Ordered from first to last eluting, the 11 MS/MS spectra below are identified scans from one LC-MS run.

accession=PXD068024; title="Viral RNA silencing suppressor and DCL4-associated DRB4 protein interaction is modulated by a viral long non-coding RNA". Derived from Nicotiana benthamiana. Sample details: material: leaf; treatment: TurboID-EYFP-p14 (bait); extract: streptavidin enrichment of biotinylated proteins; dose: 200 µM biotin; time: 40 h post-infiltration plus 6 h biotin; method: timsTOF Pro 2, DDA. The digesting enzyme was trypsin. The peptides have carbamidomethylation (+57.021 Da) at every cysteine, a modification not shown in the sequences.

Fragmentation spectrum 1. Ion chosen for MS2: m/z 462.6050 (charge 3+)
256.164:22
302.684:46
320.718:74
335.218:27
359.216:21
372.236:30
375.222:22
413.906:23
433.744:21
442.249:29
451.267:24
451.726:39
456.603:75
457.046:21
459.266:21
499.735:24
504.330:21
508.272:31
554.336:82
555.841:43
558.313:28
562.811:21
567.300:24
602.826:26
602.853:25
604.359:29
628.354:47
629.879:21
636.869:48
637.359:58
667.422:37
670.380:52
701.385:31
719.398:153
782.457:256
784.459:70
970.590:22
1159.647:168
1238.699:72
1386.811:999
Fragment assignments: y3 = 375.22, y5 = 604.36, y5^2 = 302.68, y6 = 719.40, y10 = 1159.65, y11^2 = 636.87, b5 = 554.34, b6 = 667.42, b7 = 782.46, b8^2 = 442.25, b10^2 = 555.84, y6-H2O = 701.39, y11-NH3^2 = 628.35, b8-NH3^2 = 433.74, parent-H2O^3 = 456.60
Likeliest peptide: LIRNGLDTKVEK (very strong)
Modified residues: none

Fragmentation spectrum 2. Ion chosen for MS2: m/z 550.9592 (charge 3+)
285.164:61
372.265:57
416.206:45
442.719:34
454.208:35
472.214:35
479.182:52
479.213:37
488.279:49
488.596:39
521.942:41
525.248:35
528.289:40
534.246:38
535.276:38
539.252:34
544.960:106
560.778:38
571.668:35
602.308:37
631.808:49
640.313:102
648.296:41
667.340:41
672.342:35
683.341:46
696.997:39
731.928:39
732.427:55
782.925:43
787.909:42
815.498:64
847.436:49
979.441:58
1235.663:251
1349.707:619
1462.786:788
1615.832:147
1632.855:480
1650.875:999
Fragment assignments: y3 = 372.27, y7 = 815.50, y10 = 1235.66, y11 = 1349.71, y12 = 1462.79, b11^2 = 640.31, y9-NH3^2 = 528.29, parent-H2O^3 = 544.96, parent = 1650.88
Likeliest peptide: STLNYQEISKDPKK (strong)
Modified residues: none

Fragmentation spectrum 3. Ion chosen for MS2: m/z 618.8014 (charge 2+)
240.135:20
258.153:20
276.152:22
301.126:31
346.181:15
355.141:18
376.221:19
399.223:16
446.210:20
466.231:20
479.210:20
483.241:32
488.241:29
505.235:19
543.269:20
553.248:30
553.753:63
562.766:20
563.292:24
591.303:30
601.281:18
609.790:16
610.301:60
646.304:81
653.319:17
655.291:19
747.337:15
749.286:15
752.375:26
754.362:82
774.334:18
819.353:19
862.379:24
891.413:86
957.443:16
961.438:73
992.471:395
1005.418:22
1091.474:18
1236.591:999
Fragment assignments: y2 = 276.15, y5 = 591.30, y6 = 754.36, y7 = 891.41, y7^2 = 446.21, y8 = 992.47, b3 = 346.18, b4 = 483.24, b5 = 646.30, b6 = 747.34, b7 = 862.38, b8 = 961.44, y9-H2O^2 = 553.25, y9-NH3^2 = 553.75, parent-H2O^2 = 609.79, parent = 1236.59
Likeliest peptide: LMTHYTDVEK (very strong)
Modified residues: none

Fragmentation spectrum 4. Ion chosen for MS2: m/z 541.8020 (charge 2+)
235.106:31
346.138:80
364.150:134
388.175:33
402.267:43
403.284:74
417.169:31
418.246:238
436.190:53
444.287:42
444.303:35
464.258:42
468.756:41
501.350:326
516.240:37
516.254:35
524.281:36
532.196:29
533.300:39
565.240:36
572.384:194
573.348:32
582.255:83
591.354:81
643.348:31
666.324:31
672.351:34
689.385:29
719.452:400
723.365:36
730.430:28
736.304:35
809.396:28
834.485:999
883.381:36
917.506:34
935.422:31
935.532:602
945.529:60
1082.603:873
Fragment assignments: y4 = 501.35, y5 = 572.38, y6 = 719.45, y7 = 834.49, y8 = 935.53, b3 = 364.15, b5 = 582.26, b8^2 = 468.76, y8-H2O = 917.51, b3-H2O = 346.14, parent = 1082.60
Likeliest peptide: FTDFAVVRK (very strong)
Modified residues: none

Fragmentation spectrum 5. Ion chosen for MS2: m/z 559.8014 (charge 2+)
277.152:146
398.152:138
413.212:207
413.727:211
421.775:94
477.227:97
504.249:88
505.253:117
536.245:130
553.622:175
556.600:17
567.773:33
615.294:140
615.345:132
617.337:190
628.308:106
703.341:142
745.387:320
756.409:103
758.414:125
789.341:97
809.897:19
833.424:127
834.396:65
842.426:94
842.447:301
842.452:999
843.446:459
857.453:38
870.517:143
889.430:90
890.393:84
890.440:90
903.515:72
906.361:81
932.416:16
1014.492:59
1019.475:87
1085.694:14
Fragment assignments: y5 = 504.25, y6 = 617.34, y7 = 745.39, y8 = 842.45, b2 = 277.15, b5 = 615.35, y8-NH3^2 = 413.21
Likeliest peptide: YLPQLNASGR (strong)
Modified residues: none

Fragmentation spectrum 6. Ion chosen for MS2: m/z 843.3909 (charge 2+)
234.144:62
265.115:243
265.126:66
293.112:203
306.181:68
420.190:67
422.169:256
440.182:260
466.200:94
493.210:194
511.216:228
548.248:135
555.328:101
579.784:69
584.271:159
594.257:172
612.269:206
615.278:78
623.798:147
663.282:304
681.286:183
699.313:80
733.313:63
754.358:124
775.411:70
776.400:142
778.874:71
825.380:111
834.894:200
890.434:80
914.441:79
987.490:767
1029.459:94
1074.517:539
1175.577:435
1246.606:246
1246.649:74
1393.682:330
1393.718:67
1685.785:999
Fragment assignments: y2 = 234.14, y5 = 555.33, y7 = 775.41, y8 = 890.43, y9 = 987.49, y10 = 1074.52, y11 = 1175.58, y12 = 1246.61, y12^2 = 623.80, y13 = 1393.68, y14^2 = 778.87, b2 = 293.11, b3 = 440.18, b4 = 511.22, b5 = 612.27, y11-NH3^2 = 579.78, b3-H2O = 422.17, b4-H2O = 493.21, b5-H2O = 594.26, b6-H2O = 681.29, a2 = 265.12, a5 = 584.27, parent-NH3^2 = 834.89, parent = 1685.79
Likeliest peptide: EYFATSPDYGHLASK (very strong)
Modified residues: none | Protein match: Dynamin-related protein 1E-like (LOC104245072, A0A1U7YAG0) | Protein positions: 264-278

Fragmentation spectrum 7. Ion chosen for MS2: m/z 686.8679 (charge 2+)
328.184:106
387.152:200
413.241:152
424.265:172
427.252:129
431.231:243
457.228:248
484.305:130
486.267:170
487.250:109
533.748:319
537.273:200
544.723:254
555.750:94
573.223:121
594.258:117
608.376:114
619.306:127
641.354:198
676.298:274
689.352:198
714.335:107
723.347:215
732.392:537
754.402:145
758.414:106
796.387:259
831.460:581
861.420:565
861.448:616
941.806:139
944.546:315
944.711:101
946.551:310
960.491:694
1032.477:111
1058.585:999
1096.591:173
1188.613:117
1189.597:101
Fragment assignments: y5 = 619.31, y6 = 732.39, y7 = 861.42, y8 = 960.49, y10 = 1188.61, b4 = 413.24, b6 = 641.35, y4-H2O = 486.27, y4-NH3 = 487.25, int. EVVE = 457.23
Likeliest peptide: AIEVVELDQQTK (strong)
Modified residues: none

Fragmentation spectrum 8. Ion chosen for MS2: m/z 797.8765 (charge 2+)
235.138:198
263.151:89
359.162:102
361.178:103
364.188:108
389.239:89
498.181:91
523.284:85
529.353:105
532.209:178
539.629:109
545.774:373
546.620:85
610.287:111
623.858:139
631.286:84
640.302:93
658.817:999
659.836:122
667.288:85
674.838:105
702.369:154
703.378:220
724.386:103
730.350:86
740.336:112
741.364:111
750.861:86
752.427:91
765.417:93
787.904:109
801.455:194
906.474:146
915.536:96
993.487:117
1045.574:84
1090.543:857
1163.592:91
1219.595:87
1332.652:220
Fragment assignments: y3 = 389.24, y9 = 993.49, y10 = 1090.54, y10^2 = 545.77, y11 = 1219.60, y11^2 = 610.29, y12^2 = 658.82
Likeliest peptide: FMPEPGSPAYEELK (strong)
Modified residues: none | Protein match: Lipoxygenase (9-lox, R4S2V6) | Protein positions: 738-751

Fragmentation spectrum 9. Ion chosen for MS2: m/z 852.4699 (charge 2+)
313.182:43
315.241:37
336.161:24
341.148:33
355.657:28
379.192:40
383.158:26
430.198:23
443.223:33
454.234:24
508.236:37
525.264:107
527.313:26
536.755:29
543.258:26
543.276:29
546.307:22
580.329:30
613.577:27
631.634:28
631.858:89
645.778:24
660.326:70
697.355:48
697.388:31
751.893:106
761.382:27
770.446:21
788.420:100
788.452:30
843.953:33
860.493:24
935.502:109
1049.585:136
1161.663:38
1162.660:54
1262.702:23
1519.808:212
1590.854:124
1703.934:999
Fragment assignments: y5 = 660.33, y6 = 788.42, y7 = 935.50, y9 = 1161.66, y10 = 1262.70, y10^2 = 631.86, y12 = 1519.81, y13 = 1590.85, b3 = 313.18, b5 = 543.28, b10^2 = 580.33, y12-NH3^2 = 751.89, b5-H2O = 525.26, parent-NH3^2 = 843.95, parent = 1703.93, y9 13C = 1162.66
Likeliest peptide: IAQETILFKDEQIR (very strong)
Modified residues: none

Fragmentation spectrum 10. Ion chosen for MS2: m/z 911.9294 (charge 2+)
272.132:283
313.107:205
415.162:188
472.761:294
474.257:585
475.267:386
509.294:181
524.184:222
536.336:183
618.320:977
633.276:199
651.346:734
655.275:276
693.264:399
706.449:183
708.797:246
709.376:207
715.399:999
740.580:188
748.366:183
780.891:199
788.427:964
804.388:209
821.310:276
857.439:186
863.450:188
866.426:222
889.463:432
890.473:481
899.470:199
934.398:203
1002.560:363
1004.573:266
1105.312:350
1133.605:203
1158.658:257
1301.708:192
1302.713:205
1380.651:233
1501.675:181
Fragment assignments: y6 = 618.32, y8 = 788.43, y9 = 889.46, y10 = 1002.56, y11 = 1133.61, y13 = 1301.71, y13^2 = 651.35, b8 = 821.31, b9 = 934.40, int. DPAM = 415.16, y9 13C = 890.47, y13 13C = 1302.71
Likeliest peptide: AGYDDPAMITGIGSIEGR (strong)
Modified residues: none

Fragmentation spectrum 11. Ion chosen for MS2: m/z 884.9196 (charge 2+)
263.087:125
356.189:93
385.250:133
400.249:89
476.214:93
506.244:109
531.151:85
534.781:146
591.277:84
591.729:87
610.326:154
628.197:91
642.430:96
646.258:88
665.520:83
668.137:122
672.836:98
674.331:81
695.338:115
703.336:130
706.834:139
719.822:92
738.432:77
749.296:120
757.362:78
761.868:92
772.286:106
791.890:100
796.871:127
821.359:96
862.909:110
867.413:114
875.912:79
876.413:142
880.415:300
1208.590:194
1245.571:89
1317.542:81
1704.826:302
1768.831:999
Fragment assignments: y7 = 880.42, y10 = 1208.59, y12^2 = 706.83, y14^2 = 791.89, b6 = 674.33, b7-H2O = 757.36, b11-H2O = 1245.57, parent-H2O^2 = 875.91, parent-NH3^2 = 876.41, parent = 1768.83, int. M[Oxidation]LTN = 476.21
Likeliest peptide: WLGGM[Oxidation]LTNWSTTETR (strong)
Modified residues: oxidation on M5 | Protein match: Small ribosomal subunit protein uS2c (rps2, Q3C1H0) | Protein positions: 100-114